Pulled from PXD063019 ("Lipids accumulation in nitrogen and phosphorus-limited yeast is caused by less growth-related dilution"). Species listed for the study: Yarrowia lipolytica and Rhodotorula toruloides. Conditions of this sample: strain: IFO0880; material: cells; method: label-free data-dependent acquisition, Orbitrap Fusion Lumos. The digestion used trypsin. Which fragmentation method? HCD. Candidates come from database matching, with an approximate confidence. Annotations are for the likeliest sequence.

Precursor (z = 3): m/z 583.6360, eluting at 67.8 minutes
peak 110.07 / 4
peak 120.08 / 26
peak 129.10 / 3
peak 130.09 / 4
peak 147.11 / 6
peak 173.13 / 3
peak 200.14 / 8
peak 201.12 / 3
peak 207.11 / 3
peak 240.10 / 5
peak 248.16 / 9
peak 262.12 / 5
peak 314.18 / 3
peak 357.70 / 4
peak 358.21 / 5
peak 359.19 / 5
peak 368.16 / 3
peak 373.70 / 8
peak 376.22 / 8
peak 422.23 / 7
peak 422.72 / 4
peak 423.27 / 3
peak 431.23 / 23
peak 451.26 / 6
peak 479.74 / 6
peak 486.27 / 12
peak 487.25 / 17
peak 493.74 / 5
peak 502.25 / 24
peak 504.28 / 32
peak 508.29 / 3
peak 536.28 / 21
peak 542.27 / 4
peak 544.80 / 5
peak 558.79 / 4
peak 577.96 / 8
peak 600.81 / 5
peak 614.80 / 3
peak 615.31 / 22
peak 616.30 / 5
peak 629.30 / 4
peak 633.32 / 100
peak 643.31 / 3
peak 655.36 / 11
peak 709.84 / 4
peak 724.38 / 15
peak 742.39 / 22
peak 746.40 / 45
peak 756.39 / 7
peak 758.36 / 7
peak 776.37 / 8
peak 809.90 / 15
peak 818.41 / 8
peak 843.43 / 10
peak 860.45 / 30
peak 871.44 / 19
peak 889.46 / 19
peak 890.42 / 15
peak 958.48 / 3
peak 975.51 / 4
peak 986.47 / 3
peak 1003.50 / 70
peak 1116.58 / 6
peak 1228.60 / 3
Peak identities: 147.11 (y1+ +K); 248.16 (y2+ +T); 376.22 (y3+ +Q); 504.28 (y4+ +Q); 633.32 (y5+ +E); 746.40 (y6+ +I); 373.70 (y6++); 860.45 (y7+ +N); 818.41 (y14++); 201.12 (b2+ +IS); 451.26 (b4+ +LH); 508.29 (b5+ +G); 655.36 (b6+ +F); 742.39 (b7+ +S); 889.46 (b8+ +F); 1003.50 (b9+ +N); 502.25 (b9++); 1116.58 (b10+ +I); 558.79 (b10++); 129.10 (y1-H2O+); 130.09 (y1-NH3+); 358.21 (y3-H2O+); 359.19 (y3-NH3+); 486.27 (y4-H2O+); 487.25 (y4-NH3+); 615.31 (y5-H2O+); 616.30 (y5-NH3+); 843.43 (y7-NH3+); 709.84 (y12-NH3++); 809.90 (y14-NH3++); 724.38 (b7-H2O+); 871.44 (b8-H2O+); 986.47 (b9-NH3+); 493.74 (b9-NH3++); 1228.60 (b11-NH3+); 614.80 (b11-NH3++); 173.13 (a2+); 423.27 (a4+); 975.51 (a9+); 577.96 (prec-NH3+++); 262.12 (FN internal); 110.07 (immonium H); 120.08 (immonium F)
Hits: {"ISLHGFSFNIEQQTK": "high, 99%"}
Mods: none
Theoretical neutral mass: 1747.8893 Da
Intensity explained: 81%
Bonds covered: 13 of 14
Observed mass: 1747.886 Da
Residues whose order the peaks leave open: L3-H4